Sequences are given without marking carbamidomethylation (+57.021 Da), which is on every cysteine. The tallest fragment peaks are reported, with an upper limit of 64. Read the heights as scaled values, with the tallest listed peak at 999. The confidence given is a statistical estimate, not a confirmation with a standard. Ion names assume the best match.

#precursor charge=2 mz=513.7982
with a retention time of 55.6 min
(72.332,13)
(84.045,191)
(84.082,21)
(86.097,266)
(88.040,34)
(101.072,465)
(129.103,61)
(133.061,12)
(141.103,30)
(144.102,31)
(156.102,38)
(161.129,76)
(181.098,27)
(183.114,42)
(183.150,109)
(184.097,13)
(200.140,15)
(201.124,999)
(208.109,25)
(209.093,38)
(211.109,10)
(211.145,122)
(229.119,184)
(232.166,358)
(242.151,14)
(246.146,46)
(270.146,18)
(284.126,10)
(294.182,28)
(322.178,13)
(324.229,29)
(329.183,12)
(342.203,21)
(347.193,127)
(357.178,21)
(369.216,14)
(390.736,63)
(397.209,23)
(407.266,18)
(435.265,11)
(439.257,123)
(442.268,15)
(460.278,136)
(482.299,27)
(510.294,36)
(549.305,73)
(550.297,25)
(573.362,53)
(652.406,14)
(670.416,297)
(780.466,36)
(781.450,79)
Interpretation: unknown

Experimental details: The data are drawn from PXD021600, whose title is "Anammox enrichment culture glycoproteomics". The study covers Candidatus Kuenenia stuttgartensis and Candidatus Brocadia sapporoensis. Experimental condition: material: enrichment culture biomass. The proteins were cleaved with trypsin. The fragmentation method was HCD, and the measurements were made on Q Exactive.